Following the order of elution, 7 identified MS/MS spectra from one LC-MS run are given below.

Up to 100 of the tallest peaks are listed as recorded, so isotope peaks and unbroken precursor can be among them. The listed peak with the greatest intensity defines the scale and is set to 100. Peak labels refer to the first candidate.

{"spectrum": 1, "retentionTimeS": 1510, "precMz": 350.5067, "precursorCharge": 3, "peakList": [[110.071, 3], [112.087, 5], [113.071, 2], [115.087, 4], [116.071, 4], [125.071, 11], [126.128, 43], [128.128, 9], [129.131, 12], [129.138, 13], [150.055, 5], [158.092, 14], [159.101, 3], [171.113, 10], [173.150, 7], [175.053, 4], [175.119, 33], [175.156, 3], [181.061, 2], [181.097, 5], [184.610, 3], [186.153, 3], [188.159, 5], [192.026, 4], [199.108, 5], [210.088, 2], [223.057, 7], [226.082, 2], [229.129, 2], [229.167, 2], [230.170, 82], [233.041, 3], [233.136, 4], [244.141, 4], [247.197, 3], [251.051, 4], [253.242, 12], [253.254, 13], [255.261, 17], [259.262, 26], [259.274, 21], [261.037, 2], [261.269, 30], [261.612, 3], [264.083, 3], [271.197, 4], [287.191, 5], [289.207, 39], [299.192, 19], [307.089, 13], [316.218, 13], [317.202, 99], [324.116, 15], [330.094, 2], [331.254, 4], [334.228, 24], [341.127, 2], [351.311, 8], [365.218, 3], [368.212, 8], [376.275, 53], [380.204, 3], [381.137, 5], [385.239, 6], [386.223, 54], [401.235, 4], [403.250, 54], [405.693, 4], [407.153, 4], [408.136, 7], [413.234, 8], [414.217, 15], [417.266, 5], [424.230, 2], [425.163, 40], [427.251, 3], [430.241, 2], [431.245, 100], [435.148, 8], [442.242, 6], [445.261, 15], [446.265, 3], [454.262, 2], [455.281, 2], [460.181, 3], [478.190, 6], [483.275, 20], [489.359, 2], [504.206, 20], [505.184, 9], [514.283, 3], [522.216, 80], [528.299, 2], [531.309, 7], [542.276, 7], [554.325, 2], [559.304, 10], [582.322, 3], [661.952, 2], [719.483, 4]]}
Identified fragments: 175.119: y1 +R, 324.116: y2 +C[+45.9877], 425.163: y3 +T, 522.216: y4 +P, 261.612: y4 2+, 317.202: b1 +[+229.1629]-S, 431.245: b2 +N, 528.299: b3 +P, 158.092: y1-NH3, 307.089: y2-NH3, 407.153: y3-H2O, 408.136: y3-NH3, 504.206: y4-H2O, 505.184: y4-NH3, 413.234: b2-H2O, 414.217: b2-NH3, 289.207: a1, 403.250: a2, 171.113: internal PT-CO, 181.097: internal PT-H2O, 199.108: internal PT, 223.057: internal TC[+45.9877]-CO, 233.041: internal TC[+45.9877]-H2O, 251.051: internal TC[+45.9877], 112.087: imm(R-NH3), 230.170: whole tag, 126.128: reporter ion, 128.128: reporter ion, 129.131: reporter ion, 129.138: reporter ion
Proposed sequence: [+229.1629]-SNPPTC[+45.9877]R (good, 90%)

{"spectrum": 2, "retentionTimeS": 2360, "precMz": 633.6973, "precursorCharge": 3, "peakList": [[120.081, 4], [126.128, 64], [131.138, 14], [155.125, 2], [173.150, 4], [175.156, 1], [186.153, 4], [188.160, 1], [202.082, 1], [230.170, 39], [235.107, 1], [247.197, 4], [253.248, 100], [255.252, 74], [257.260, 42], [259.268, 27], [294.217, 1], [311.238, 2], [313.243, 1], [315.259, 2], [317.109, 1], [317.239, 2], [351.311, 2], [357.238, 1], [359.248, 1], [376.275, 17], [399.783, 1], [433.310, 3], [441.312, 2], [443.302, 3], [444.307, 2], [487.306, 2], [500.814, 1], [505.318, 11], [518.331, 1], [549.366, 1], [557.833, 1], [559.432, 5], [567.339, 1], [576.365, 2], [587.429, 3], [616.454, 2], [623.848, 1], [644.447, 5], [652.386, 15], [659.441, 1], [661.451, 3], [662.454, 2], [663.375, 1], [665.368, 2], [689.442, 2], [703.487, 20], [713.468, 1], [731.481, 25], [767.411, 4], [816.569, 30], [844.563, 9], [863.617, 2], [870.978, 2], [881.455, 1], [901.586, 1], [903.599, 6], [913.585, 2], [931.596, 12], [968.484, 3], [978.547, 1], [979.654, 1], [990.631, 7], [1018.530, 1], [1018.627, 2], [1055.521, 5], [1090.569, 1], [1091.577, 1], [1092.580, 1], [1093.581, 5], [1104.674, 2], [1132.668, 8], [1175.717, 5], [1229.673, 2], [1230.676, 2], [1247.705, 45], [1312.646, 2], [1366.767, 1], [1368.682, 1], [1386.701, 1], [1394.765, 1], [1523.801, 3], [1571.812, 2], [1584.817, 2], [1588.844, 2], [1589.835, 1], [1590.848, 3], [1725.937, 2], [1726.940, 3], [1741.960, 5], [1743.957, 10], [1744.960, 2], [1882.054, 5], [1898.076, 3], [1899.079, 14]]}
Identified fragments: 376.275: y1 +K(tmt), 505.318: y2 +E, 652.386: y3 +F, 767.411: y4 +D, 881.455: y5 +N, 968.484: y6 +S, 1055.521: y7 +S, 1312.646: y10 +GSI, 587.429: b1 +(tmt)-K(tmt), 294.217: b1 2+, 644.447: b2 +G, 731.481: b3 +S, 844.563: b4 +I, 931.596: b5 +S, 1018.627: b6 +S, 1132.668: b7 +N, 1247.705: b8 +D, 1394.765: b9 +F, 1523.801: b10 +E, 359.248: y1-NH3, 487.306: y2-H2O, 713.468: b3-H2O, 357.238: b3-H2O 2+, 913.585: b5-H2O, 500.814: b6-H2O 2+, 557.833: b7-H2O 2+, 559.432: a1, 616.454: a2, 703.487: a3, 816.569: a4, 903.599: a5, 990.631: a6, 1104.674: a7, 1366.767: a9, 1899.079: precursor, 317.109: internal SND, 120.081: imm(F), 230.170: whole tag, 126.128: reporter ion, 131.138: reporter ion
Proposed sequence: (tmt)-K(tmt)GSISSNDFEK(tmt) (firm, 99%)

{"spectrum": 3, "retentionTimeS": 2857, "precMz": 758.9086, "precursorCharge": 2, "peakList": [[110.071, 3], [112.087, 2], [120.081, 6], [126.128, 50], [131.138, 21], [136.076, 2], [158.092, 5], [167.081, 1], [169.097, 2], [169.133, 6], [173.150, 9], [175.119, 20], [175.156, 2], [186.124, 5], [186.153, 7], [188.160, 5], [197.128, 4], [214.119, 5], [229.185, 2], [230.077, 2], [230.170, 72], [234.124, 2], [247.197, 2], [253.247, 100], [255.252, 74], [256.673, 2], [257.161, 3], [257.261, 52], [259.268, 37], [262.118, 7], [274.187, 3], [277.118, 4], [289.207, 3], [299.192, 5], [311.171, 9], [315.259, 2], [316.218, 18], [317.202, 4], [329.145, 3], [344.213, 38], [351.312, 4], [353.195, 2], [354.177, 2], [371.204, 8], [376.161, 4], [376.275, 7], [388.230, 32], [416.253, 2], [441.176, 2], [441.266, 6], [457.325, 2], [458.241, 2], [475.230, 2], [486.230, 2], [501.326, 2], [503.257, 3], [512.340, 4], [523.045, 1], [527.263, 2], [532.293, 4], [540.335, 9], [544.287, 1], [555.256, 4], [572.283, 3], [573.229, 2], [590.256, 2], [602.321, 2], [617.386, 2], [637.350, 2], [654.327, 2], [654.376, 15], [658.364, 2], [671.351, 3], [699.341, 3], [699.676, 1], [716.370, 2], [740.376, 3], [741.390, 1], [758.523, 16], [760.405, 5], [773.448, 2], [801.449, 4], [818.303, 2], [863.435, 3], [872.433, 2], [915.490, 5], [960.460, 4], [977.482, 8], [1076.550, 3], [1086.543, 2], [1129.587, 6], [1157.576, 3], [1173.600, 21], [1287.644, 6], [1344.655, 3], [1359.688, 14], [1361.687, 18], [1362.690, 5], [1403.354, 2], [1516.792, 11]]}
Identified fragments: 175.119: y1 +R, 274.187: y2 +V, 388.230: y3 +N, 503.257: y4 +D, 602.321: y5 +V, 716.370: y6 +N, 863.435: y7 +F, 977.482: y8 +N, 1076.550: y9 +V, 1173.600: y10 +P, 344.213: b1 +(tmt)-N, 441.266: b2 +P, 540.335: b3 +V, 654.376: b4 +N, 801.449: b5 +F, 915.490: b6 +N, 1129.587: b8 +VD, 158.092: y1-NH3, 257.161: y2-NH3, 371.204: y3-NH3, 486.230: y4-NH3, 699.341: y6-NH3, 960.460: y8-NH3, 637.350: b4-NH3, 316.218: a1, 512.340: a3, 773.448: a5, 311.171: internal PVN, 329.145: internal NVD, 376.161: internal NFN, 458.241: internal PVNF, 475.230: internal VNFN, 572.283: internal PVNFN, 671.351: internal PVNFNV, 112.087: imm(R-NH3), 120.081: imm(F), 230.170: whole tag, 126.128: reporter ion, 131.138: reporter ion
Proposed sequence: (tmt)-NPVNFNVDNVR (firm, 99%)
Taxon: Pisum sativum

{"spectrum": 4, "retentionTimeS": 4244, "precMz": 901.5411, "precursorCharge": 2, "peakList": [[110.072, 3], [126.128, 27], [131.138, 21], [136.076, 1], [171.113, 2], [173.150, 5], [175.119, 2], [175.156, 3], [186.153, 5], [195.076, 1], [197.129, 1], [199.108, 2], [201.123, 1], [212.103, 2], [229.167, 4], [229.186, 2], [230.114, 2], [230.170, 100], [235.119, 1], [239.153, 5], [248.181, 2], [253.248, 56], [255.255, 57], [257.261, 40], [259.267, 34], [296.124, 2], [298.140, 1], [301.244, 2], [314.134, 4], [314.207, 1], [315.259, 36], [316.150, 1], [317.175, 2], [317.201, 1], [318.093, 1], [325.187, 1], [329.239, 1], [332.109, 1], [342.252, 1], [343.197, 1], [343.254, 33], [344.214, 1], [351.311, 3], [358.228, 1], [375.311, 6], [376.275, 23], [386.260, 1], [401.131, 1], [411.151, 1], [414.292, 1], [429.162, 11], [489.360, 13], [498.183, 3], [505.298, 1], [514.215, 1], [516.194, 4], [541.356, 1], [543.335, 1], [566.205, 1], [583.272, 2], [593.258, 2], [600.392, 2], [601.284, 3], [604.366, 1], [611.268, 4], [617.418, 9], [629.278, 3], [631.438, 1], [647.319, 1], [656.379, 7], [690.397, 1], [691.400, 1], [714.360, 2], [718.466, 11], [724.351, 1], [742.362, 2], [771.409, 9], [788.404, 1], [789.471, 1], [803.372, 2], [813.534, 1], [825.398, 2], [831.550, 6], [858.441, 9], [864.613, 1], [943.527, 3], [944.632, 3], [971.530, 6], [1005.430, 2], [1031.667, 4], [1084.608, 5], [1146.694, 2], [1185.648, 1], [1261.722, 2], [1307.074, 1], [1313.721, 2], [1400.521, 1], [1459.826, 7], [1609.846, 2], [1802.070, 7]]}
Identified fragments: 376.275: y1 +K(tmt), 489.360: y2 +I, 617.418: y3 +Q, 718.466: y4 +T, 831.550: y5 +L, 944.632: y6 +L, 1031.667: y7 +S, 1146.694: y8 +D, 1261.722: y9 +D, 1459.826: y11 +PT, 343.254: b1 +(tmt)-L, 541.356: b3 +PT, 656.379: b4 +D, 771.409: b5 +D, 858.441: b6 +S, 971.530: b7 +L, 1084.608: b8 +L, 1185.648: b9 +T, 1313.721: b10 +Q, 600.392: y3-NH3, 813.534: y5-H2O, 315.259: a1, 943.527: a7, 1802.070: precursor, 296.124: internal PTD-H2O, 298.140: internal DSL-H2O, 314.134: internal PTD, 314.207: internal SLL, 316.150: internal DSL, 318.093: internal DDS, 325.187: internal LTQ-H2O, 332.109: internal TDD, 343.197: internal LTQ, 429.162: internal PTDD, 516.194: internal PTDDS, 629.278: internal PTDDSL, 230.170: whole tag, 126.128: reporter ion, 131.138: reporter ion
Proposed sequence: (tmt)-LPTDDSLLTQIK(tmt) (firm, 99%)

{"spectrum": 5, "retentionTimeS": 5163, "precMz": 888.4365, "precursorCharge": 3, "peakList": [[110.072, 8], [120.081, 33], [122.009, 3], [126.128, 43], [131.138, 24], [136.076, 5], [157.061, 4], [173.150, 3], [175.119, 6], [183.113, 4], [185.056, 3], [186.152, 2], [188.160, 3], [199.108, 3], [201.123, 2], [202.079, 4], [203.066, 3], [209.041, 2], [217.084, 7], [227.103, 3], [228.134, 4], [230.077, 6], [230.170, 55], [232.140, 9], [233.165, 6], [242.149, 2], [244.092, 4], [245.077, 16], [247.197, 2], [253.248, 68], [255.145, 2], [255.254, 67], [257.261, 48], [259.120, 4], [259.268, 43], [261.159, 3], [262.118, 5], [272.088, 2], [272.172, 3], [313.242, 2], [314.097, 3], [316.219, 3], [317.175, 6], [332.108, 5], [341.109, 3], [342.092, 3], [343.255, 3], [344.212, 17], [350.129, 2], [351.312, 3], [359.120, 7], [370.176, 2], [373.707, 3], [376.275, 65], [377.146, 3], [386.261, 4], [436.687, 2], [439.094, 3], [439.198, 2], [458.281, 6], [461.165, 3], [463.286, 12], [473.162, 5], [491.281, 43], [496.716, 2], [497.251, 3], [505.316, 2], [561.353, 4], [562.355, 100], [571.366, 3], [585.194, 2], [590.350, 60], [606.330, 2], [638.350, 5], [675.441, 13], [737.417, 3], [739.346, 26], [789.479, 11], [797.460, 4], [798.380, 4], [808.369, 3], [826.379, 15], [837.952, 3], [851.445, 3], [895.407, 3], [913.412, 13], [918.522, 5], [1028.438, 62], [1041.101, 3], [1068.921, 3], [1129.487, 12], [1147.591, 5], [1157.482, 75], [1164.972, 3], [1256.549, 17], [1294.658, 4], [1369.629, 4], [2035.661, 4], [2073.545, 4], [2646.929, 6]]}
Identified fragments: 376.275: y1 +K[+229.1629], 562.355: y2 +W, 675.441: y3 +I, 789.479: y4 +N, 918.522: y5 +E, 1147.591: y7 +ND, 1294.658: y8 +F, 344.212: b1 +[+229.1629]-N, 491.281: b2 +F, 590.350: b3 +V, 739.346: b4 +C[+45.9877], 826.379: b5 +S, 913.412: b6 +S, 1028.438: b7 +D, 1157.482: b8 +E, 1256.549: b9 +V, 1369.629: b10 +L, 808.369: b5-H2O, 895.407: b6-H2O, 316.219: a1, 463.286: a2, 798.380: a5, 1129.487: a8, 185.056: internal SD-H2O, 203.066: internal SD, 228.134: internal NI, 230.077: internal ND, 233.165: internal LF-CO, 244.092: internal EN, 245.077: internal DE, 261.159: internal LF, 262.118: internal FN, 314.097: internal SDE-H2O, 332.108: internal SDE, 341.109: internal NDE-H2O, 359.120: internal NDE, 377.146: internal FND, 439.094: internal C[+45.9877]SSD, 473.162: internal NDEN, 120.081: imm(F), 230.170: whole tag, 126.128: reporter ion, 131.138: reporter ion
Proposed sequence: [+229.1629]-NFVC[+45.9877]SSDEVLFNDENIWK[+229.1629] (good, 90%)
Taxon: Pisum sativum

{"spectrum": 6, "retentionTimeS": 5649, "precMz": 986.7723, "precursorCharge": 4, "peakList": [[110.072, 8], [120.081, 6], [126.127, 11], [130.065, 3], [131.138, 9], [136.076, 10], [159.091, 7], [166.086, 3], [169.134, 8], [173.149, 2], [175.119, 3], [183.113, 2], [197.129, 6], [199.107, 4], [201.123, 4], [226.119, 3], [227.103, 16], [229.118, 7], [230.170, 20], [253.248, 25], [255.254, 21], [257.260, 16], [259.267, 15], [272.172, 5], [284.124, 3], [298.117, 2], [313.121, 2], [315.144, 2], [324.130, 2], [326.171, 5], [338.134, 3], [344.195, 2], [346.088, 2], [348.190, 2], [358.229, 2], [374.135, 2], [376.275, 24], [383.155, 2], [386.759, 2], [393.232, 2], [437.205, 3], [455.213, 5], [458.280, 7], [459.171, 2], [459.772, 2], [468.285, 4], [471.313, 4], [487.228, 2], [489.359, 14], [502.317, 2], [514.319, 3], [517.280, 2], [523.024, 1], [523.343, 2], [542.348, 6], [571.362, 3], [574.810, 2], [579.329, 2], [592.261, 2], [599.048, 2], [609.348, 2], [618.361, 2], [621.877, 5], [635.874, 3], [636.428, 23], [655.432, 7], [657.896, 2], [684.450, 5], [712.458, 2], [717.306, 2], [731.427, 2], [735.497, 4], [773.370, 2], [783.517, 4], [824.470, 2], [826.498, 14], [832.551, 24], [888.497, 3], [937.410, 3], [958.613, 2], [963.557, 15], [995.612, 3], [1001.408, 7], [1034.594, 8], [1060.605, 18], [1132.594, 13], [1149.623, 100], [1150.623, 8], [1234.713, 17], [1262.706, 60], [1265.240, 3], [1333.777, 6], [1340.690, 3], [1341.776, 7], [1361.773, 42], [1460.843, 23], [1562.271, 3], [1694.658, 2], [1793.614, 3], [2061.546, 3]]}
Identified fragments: 376.275: y1 +K(tmt), 489.359: y2 +L, 636.428: y3 +F, 735.497: y4 +V, 832.551: y5 +P, 995.612: y6 +Y, 1340.690: y9 +DDD, 358.229: b2 +(tmt)-GA, 471.313: b3 +I, 542.348: b4 +A, 655.432: b5 +I, 712.458: b6 +G, 826.498: b7 +N, 963.557: b8 +H, 1034.594: b9 +A, 1149.623: b10 +D, 1262.706: b11 +I, 1361.773: b12 +V, 1460.843: b13 +V, 1132.594: b10-NH3, 1234.713: a11, 1333.777: a12, 169.134: internal PV-CO, 197.129: internal PV, 199.107: internal PE-CO, 201.123: internal DI-CO, 226.119: internal QP, 227.103: internal PE, 229.118: internal DI, 315.144: internal WQ, 324.130: internal HAD, 326.171: internal PEV, 344.195: internal PVF, 346.088: internal DDD, 455.213: internal PEVE, 459.171: internal DLDD, 717.306: internal PEVEFD, 110.072: imm(H), 120.081: imm(F), 136.076: imm(Y), 159.091: imm(W), 230.170: whole tag, 126.127: reporter ion, 131.138: reporter ion, 1150.623: b10 isotope
Proposed sequence: (tmt)-GAIAIGNHADIVVWQPEVEFDLDDDYPVFLK(tmt) (firm, 99%)
Taxon: Pisum sativum

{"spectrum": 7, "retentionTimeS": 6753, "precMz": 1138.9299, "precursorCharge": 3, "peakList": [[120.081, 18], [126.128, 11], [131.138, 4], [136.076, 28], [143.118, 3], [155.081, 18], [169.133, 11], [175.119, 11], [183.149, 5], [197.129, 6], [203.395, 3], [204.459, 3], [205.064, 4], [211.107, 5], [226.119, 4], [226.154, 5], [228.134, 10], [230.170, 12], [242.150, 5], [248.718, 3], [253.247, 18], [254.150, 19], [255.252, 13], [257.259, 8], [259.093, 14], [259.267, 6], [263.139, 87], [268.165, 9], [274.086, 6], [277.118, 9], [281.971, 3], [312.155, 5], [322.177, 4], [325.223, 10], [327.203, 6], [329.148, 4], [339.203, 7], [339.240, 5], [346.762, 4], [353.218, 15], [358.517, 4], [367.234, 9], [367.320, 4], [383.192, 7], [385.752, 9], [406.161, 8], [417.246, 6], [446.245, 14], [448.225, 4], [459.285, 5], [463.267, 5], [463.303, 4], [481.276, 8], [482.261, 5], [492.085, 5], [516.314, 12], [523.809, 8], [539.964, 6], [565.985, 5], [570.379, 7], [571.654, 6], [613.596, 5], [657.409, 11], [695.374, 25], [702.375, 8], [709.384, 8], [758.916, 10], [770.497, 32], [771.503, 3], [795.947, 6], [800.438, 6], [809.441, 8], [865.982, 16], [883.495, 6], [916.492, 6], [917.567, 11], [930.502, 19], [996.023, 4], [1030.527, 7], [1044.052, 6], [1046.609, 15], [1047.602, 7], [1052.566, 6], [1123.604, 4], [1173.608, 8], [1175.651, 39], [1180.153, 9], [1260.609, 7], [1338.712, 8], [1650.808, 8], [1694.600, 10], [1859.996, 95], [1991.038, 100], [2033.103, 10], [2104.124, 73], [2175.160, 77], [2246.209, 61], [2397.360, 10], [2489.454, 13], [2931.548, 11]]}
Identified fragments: 175.119: y1 +R, 417.246: y3 +IE, 516.314: y4 +V, 702.375: y6 +AD, 570.379: b3 +(tmt)-IVQ, 657.409: b4 +S, 770.497: b5 +L, 917.567: b6 +F, 1046.609: b7 +E, 1175.651: b8 +E, 1338.712: b9 +Y, 406.161: internal FEE, 120.081: imm(F), 136.076: imm(Y), 230.170: whole tag, 126.128: reporter ion, 131.138: reporter ion, 771.503: b5 isotope
Proposed sequence: (tmt)-IVQSLFEEYLSVEELFSDNIQADVIER (good, 90%)
Taxon: Pisum sativum

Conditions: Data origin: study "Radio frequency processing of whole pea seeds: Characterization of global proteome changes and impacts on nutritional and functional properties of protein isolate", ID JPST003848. Species of origin: Lathyrus oleraceus subsp. oleraceus. Digested with trypsin. The measurements were made on Q Exactive.